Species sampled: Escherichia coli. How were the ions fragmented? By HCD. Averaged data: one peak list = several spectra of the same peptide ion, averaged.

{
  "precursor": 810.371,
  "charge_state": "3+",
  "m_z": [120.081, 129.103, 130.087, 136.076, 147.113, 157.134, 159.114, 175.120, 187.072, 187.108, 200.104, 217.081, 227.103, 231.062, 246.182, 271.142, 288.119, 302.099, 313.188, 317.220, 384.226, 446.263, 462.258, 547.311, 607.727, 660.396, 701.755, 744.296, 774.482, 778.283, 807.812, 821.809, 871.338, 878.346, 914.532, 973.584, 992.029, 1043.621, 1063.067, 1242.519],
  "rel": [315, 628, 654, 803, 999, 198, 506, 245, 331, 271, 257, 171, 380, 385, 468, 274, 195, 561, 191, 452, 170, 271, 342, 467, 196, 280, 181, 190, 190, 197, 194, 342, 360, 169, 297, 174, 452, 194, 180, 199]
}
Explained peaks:
* 147.113 = y1
* 246.182 = y2
* 462.258 = y4
* 187.108 = b2
* 129.103 = y1-H2O
* 130.087 = y1-NH3
* 159.114 = a2
* 120.081 = F immonium
* 136.076 = Y immonium
Call: VSGGSYEYFEGMGLPELISEVK + a potassium ion in place of a proton (+37.956 Da) (site open)
How sure: 60%
Could also be: none